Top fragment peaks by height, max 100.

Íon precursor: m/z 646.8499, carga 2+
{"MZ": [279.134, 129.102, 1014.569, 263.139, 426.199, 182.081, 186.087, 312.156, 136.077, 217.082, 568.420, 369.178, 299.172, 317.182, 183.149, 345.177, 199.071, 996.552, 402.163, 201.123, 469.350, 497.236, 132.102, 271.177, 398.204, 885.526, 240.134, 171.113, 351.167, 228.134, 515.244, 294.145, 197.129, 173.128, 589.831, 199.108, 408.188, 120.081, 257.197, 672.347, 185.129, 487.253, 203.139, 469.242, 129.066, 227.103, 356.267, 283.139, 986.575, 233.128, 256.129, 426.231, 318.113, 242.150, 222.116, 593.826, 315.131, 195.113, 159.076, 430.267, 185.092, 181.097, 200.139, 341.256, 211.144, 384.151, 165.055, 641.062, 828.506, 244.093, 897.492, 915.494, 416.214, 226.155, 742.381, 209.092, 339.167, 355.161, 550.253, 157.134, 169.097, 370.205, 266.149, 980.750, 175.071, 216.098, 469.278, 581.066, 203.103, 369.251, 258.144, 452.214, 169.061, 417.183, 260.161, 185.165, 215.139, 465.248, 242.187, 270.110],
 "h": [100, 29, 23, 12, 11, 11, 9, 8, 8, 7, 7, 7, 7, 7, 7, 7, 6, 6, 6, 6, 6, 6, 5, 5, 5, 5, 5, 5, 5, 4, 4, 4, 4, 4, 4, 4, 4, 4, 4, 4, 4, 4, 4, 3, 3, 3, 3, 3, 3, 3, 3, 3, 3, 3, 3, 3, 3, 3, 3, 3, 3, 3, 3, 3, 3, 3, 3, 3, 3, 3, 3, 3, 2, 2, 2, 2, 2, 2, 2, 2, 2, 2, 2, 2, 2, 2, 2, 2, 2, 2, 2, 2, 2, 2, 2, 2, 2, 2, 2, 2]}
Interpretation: KKVLVEMGEPY
Confidence in the match: 99%
Modified residues: none
Calculated mass: 1291.6846 Da
Error: +0.5 ppm
Explained intensity: 35%
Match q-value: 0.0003
Neutral mass: 1291.685 Da
Residues the ladder does not order: E6-M7
Fragment matches:
mz,ion
136.077,Y immonium
182.081,y1
257.197,b2
279.134,y2
318.113,int(EMG)
341.256,int(KVL)
356.267,b3
417.183,int(VEMG)
469.350,b4
568.420,b5
828.506,b7
885.526,b8
986.575,a9
996.552,b9-H2O
1014.569,b9

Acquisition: The biological material was derived from Caenorhabditis elegans. Recorded for this sample: strain: syp-4::ha(ie29); gfp::cosa-1(meIs8); genotype: HA-tagged SYP-4, GFP-tagged COSA-1; material: meiotic nuclei from germline; time: young adult (48 hours after L1); medium: peptone-enriched nematode growth medium with E. coli OP50; treatment: bait: anti-HA antibody (SYP-4::HA); extract: anti-HA immunoprecipitation, in-gel digestion. Digestion of the proteins employed chymotrypsin.